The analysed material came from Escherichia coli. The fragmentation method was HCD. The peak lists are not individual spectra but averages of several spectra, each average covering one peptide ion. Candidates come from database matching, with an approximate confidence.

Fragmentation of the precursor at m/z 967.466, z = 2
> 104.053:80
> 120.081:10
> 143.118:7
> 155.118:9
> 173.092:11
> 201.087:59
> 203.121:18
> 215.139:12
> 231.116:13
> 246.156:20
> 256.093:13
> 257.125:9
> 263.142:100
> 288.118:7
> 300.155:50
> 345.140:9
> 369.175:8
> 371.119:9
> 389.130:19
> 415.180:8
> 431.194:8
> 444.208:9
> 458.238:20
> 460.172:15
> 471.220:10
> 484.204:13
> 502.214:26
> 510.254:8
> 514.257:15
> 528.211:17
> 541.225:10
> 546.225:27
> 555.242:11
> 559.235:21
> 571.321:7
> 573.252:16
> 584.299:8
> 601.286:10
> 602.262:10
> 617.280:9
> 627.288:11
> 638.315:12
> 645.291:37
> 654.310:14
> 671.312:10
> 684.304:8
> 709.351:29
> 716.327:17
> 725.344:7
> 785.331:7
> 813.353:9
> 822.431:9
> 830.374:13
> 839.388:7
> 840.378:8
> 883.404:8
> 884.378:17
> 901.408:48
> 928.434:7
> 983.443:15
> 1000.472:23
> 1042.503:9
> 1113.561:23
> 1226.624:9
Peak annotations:
104.05	imm. M
173.09	a2
201.09	b2
203.12	internal VM-CO
231.12	internal VM
257.13	internal ANA
263.14	y2
288.12	internal TDA
300.16	b3
345.14	internal GTDA
389.13	internal DGTD
431.19	b4
528.21	b5-H2O
546.23	b5
645.29	b6
716.33	b7
830.37	b8
883.40	b9-H2O
884.38	b9-NH3
901.41	b9
983.44	b10-NH3
1000.47	b10
1113.56	b11
Interpretation: AEVMDVANAVLDGTDAVML 0.99
Chemical formula: C81H136N20O30S2
Theoretical neutral mass: 1932.9173 Da
Cleavages seen: 11 of 18
Protein match: Pyruvate kinase II (pykA, P21599)
Position in protein: 299-317
Taxon: Escherichia coli
Stretches of unproven order: A1-E2, D12-V17, M18-L19